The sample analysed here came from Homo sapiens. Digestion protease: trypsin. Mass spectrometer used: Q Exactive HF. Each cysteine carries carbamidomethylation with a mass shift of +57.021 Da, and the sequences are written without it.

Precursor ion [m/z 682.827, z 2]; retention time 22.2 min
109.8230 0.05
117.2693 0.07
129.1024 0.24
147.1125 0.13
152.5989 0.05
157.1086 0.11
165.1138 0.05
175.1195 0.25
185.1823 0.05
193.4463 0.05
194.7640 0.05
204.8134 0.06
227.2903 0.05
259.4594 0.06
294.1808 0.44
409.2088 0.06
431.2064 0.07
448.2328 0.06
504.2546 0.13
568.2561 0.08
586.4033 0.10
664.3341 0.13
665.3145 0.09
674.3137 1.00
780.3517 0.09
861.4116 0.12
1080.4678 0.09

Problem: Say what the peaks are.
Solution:
157.1086: y1-H2O
175.1195: y1
431.2064: b6 2+
448.2328: b3
504.2546: y4
674.3137: precursor-NH3 2+
861.4116: b6

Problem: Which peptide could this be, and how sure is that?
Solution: RQYHFESNQR
Chance of being right: 99%

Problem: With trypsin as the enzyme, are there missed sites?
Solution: Missed after R1; count 1.